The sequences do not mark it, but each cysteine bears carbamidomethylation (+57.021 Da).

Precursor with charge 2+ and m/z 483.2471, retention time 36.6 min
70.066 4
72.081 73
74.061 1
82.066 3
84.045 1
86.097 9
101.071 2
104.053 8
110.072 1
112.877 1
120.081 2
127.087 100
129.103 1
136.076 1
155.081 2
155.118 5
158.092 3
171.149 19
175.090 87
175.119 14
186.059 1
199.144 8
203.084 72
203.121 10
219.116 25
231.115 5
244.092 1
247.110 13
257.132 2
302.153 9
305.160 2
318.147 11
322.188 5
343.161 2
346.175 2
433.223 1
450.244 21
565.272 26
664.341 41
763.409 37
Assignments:
72.081,imm V
84.045,imm Q-NH3
101.071,imm Q
104.053,imm M
120.081,imm F
158.092,y1-NH3
171.149,internal-VV-CO
175.090,a2
175.119,y1
199.144,internal-VV
203.084,b2
203.121,internal-MV-CO
231.115,internal-MV
244.092,internal-DQ
302.153,b3
305.160,y2-NH3
322.188,y2
343.161,internal-VDQ
433.223,y3-NH3
450.244,y3
565.272,y4
664.341,y5
763.409,y6
Peptide matches:
* AMVVDQFR | 99%
Modifications: none
Elemental formula: C42H68N12O12S
Calculated mass: 964.4800 Da
Precursor mass error: -0.4 ppm
Bonds covered: 6 of 7
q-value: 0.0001
Protein match: Transcription termination/antitermination protein NusA (nusA, P0AFF8)
Protein positions: 124-131
Species: Escherichia coli
Neutral mass: 964.480 Da
Stretches of unproven order: A1-M2

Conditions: The biological material was derived from Escherichia coli. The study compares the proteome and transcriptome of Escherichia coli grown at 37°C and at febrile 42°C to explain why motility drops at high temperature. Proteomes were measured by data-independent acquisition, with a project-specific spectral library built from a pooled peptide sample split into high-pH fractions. Cleaved with trypsin. Measured on Q Exactive.